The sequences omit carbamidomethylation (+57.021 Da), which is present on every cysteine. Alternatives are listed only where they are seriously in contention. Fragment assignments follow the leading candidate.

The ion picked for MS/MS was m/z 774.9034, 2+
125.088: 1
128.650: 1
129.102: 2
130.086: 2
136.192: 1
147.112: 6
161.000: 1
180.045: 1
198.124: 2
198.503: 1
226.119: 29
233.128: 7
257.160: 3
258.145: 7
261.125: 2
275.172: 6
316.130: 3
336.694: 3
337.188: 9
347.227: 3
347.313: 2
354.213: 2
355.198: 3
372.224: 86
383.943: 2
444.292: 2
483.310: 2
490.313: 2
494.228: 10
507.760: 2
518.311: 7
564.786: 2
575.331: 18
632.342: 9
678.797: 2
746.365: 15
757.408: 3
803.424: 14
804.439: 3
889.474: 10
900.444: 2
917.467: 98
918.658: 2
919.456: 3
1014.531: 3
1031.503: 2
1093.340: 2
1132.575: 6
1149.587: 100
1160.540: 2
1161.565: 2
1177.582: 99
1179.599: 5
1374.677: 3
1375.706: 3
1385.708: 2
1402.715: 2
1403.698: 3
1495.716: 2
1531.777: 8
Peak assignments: 147.112 is y1, 275.172 is y2, 372.224 is y3, 632.342 is y5, 1031.503 is y9, 518.311 is b4, 575.331 is b5, 336.694 is b6^2, 803.424 is b7, 917.467 is b8, 1014.531 is b9, 507.760 is b9^2, 1177.582 is b10, 1402.715 is b12, 129.102 is y1-H2O, 130.086 is y1-NH3, 257.160 is y2-H2O, 258.145 is y2-NH3, 355.198 is y3-NH3, 1374.677 is y12-H2O, 354.213 is b3-NH3, 900.444 is b8-NH3, 1160.540 is b10-NH3, 490.313 is a4, 889.474 is a8, 1149.587 is a10, 198.124 is int. PQ-CO, 226.119 is int. PQ, 233.128 is int. PY-CO, 261.125 is int. PY
Call: RTLFGPMNPYPQK - very strong, 99%
Molecular formula: C71H109N19O18S | Precursor mass error: +0.2 ppm | Backbone bonds with an ion: 9 of 12 | Observed mass: 1547.792 Da

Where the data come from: Species listed for the study: Spodoptera frugiperda and Trichoplusia ni. Sample details: strain: High Five; material: cells; extract: tryptic peptides, high pH reversed-phase prefractionated; method: MaxQuant Andromeda peak list, HCD FTMS. For digestion, trypsin was used. Processing: isotope clusters collapsed and converted to charge 1; other peaks left as measured.